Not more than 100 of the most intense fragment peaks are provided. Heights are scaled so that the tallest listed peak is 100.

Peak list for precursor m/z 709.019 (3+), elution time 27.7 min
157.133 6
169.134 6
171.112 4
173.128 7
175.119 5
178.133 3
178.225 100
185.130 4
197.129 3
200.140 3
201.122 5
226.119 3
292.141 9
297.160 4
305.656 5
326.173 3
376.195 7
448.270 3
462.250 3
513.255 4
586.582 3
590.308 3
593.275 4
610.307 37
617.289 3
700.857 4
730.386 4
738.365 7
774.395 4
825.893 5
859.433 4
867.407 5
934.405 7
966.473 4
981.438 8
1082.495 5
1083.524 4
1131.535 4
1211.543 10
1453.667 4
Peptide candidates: {"IAPGHPVEIETNEQPHSNR": "very high"}
Formula: C90H141N29O31
Backbone bonds with an ion: 11 of 18
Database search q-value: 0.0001
Residues the ladder does not order: I1-A2, P3-V7, E8-I9, S17-N18
Annotation: y1 175.12, y3 376.20, y4 513.26, y5 610.31, y5++ 305.66, y6 738.37, y7 867.41, y8 981.44, y9 1082.50, y10 1211.54, y12 1453.67, b2 185.13, y5-NH3 593.28, a2 157.13, int(APG) 226.12, int(PGH) 292.14, int(PVE) 326.17

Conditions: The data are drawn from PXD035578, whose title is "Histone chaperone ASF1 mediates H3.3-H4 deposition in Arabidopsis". Organism of origin: Arabidopsis thaliana. Recorded for this sample: strain: Col-0; method: IP-MS, 140 min gradient, Orbitrap. The digesting enzyme was trypsin. Fragmented by HCD.